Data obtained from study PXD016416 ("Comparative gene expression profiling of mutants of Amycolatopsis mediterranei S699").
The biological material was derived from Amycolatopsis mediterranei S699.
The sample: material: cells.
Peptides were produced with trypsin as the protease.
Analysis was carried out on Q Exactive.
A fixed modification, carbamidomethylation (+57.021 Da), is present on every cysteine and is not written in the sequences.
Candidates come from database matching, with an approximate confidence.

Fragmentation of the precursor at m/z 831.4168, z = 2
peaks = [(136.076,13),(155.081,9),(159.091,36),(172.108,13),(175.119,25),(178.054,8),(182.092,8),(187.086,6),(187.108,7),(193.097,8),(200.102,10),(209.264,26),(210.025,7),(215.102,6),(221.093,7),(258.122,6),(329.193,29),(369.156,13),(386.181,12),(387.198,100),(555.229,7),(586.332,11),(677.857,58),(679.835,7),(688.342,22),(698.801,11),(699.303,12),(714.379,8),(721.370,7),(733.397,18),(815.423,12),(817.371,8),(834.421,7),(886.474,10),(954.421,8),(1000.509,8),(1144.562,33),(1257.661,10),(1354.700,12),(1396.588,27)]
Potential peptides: {"GYSPLGSNATQGSLPGR": 0.99}
PTMs: none | Molecular formula: C70H112N22O25 | Calculated mass: 1660.8169 Da | Precursor error: +1.3 ppm | Explained intensity: 39% | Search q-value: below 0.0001 | Organism: Amycolatopsis mediterranei | Observed mass: 1660.819 Da | Residues whose order the peaks leave open: G1-Y2, G6-S7, G12-L14, P15-G16
Identified fragments: 136.076 is immonium Y, 175.119 is y1, 193.097 is a2, 221.093 is b2, 329.193 is y3, 586.332 is y6, 677.857 is y14^2+, 714.379 is y7, 721.370 is y15^2+, 815.423 is y8, 886.474 is y9, 1000.509 is y10, 1144.562 is y12, 1257.661 is y13, 1354.700 is y14
Probable co-eluting peptide: QAWADAGYTEPTDEHTDVDPDR, charge 3, m/z 830.35; its peaks: 200.102 is b2, 386.181 is b3, 387.198 is y3, 817.371 is y7, 954.421 is y8, 1396.588 is y12